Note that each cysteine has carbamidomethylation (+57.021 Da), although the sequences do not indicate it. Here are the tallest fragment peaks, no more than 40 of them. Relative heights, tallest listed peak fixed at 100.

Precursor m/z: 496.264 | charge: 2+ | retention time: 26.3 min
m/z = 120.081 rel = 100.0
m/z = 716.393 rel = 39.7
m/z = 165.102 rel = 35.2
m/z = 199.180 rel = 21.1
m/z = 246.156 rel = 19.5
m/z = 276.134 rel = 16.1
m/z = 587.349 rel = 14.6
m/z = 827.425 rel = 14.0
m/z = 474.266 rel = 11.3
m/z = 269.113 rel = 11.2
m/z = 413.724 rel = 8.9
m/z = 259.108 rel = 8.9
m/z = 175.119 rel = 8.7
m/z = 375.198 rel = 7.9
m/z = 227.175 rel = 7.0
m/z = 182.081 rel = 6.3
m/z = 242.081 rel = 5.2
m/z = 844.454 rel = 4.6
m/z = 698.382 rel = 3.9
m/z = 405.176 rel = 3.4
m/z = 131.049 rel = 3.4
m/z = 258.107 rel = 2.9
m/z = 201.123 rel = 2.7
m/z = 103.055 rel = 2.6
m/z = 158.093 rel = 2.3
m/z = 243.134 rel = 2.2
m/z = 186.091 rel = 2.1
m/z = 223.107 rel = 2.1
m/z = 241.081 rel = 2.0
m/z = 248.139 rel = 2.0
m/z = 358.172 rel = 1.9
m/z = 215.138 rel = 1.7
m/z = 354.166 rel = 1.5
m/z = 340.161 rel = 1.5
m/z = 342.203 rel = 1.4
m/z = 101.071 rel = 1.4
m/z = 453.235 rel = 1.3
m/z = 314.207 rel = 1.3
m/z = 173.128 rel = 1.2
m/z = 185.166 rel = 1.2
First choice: FQELVEAR (confidence 99%)
Modified residues: none; Formula: C44H70N12O14; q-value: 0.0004; Measured neutral mass: 990.513 Da; Stretches of unproven order: none
Fragment assignments:
175.12: y1
246.16: y2
375.20: y3
474.27: y4
587.35: y5
716.39: y6
844.45: y7
276.13: b2
405.18: b3
158.09: y1-NH3
358.17: y3-NH3
698.38: y6-H2O
827.43: y7-NH3
413.72: y7-H2O++
259.11: b2-NH3
248.14: a2
215.14: int(EL-CO)
243.13: int(EL)
258.11: int(QE)
342.20: int(ELV)
101.07: immonium Q
120.08: immonium F

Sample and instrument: Protease for the digest: trypsin. The spectra come from Q Exactive HF, and fragmentation was by HCD.